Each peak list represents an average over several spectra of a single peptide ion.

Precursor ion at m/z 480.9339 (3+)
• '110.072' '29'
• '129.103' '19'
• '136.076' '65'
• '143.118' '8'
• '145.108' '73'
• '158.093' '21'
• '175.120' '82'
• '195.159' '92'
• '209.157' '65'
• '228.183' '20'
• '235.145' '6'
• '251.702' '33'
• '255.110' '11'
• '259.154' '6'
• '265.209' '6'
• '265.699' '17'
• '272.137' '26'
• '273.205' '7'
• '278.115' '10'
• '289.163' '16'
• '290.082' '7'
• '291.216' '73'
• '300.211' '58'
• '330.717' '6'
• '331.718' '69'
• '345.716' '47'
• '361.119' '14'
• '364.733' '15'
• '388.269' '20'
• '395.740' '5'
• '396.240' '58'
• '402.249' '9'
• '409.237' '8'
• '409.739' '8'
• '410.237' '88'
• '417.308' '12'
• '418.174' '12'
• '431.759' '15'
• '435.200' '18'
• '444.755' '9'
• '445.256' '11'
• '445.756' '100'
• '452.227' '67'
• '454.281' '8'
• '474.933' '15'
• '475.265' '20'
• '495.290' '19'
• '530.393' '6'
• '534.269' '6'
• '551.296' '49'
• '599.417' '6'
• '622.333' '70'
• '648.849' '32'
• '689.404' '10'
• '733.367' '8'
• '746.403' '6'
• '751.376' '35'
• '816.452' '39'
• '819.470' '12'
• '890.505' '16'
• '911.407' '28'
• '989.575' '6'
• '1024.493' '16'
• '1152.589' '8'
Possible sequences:
  [iTRAQ4plex]-K[iTRAQ4plex]IC[Carbamidomethyl]EAVYNR	high
Mods: an iTRAQ 4-plex tag on the N-terminus, an iTRAQ 4-plex tag on K1 and carbamidomethylation on C3; Molecular formula: C57[13C]6H105N17[15N]2O17S; Backbone bonds with an ion: 8 of 8; Residues the ladder does not order: none
Fragment ions:
  136.076 Imm-Y
  145.108 whole tag
  158.093 y1-NH3
  175.120 y1
  209.157 b1++
  265.699 b2++
  272.137 y2-NH3
  278.115 int YN
  289.163 y2
  290.082 int C[Carbamidomethyl]E
  345.716 b3++
  361.119 int C[Carbamidomethyl]EA
  410.237 b4++
  417.308 b1
  435.200 y3-NH3
  445.756 b5++
  452.227 y3
  474.933 precursor-H2O+++
  475.265 precursor-NH3+++
  495.290 b6++
  530.393 b2
  534.269 y4-NH3
  551.296 y4
  622.333 y5
  733.367 y6-H2O
  751.376 y6
  819.470 b4
  890.505 b5
  911.407 y7
  989.575 b6
  1024.493 y8

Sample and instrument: In terms of species, the sample is from Plasmodium falciparum. Acquired with HCD fragmentation.